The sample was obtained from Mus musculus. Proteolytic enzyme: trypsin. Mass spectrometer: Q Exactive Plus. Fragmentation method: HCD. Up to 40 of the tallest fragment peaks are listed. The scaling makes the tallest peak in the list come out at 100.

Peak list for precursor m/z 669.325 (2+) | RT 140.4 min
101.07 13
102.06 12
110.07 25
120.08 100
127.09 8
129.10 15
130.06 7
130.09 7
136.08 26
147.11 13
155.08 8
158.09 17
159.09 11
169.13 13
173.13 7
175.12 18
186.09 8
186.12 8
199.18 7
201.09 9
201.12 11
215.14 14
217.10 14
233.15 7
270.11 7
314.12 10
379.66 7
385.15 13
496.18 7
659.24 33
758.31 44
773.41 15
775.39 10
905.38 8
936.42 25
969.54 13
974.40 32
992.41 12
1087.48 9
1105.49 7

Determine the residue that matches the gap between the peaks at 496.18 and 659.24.
Observed difference: 163.06. Matching residue: tyrosine (Y). Residue mass: 163.06.

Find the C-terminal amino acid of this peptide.
Threonine, i.e. T.

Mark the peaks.
- y2, 233.15
- b5, 496.18
- b6, 659.24
- b7, 758.31
- b7++, 379.66
- b8, 905.38
- b9, 992.41
- b10, 1105.49
- y1-H2O, 102.06
- y2-H2O, 215.14
- b9-H2O, 974.40
- b10-H2O, 1087.48
- int. SL-CO, 173.13
- int. SL, 201.12
- imm(H), 110.07
- imm(F), 120.08
- imm(Y), 136.08

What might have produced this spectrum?
1) HGGEDYVFSLLT [0.99]